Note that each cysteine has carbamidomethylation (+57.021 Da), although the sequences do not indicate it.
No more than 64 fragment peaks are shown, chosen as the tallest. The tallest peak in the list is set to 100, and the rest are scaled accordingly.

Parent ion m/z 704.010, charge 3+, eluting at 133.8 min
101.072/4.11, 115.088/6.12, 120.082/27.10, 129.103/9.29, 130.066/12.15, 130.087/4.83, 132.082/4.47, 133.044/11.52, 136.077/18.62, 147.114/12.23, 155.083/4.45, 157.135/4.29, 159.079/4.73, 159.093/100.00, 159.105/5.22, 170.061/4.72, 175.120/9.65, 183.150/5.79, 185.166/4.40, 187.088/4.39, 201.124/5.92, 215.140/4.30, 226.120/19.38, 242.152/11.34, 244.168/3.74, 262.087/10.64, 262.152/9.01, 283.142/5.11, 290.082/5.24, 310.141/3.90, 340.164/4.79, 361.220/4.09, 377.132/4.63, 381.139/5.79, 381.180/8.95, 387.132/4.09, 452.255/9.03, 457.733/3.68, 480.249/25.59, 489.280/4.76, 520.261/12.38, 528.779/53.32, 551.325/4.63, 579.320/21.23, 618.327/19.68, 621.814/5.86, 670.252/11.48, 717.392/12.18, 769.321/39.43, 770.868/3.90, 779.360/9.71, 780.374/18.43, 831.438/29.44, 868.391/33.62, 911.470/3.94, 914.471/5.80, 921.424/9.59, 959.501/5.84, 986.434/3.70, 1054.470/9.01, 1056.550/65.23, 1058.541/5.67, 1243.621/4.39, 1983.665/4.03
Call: CEPPDAVVWPQNVEQVSR, 99%
Chemical formula: C91H140N26O30S
Residues the ladder does not order: C1-E2, P4-A6
Peak assignments: 101.072: immonium Q; 133.044: a(1)+; 159.093: immonium W; 175.120: y(1)+; 226.120: int PQ; 262.087: a(2)+; 262.152: y(2)+; 290.082: b(2)+; 310.141: int PPD; 340.164: int PQN; 361.220: y(3)+; 381.180: int PPDA; 387.132: b(3)+; 480.249: y(8)++; 489.280: y(4)+; 520.261: y(9)-NH3++; 528.779: y(9)++; 618.327: y(5)+; 621.814: y(10)++; 670.252: b(6)+; 717.392: y(6)+; 769.321: b(7)+; 831.438: y(7)+; 868.391: b(8)+; 959.501: y(8)+; 1054.470: b(9)+; 1056.550: y(9)+

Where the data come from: Source organism: Homo sapiens. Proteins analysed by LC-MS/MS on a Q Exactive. Sample conditions: method: Q Exactive, LC-MS/MS. The enzyme used for digestion was trypsin. Fragmentation mode: HCD.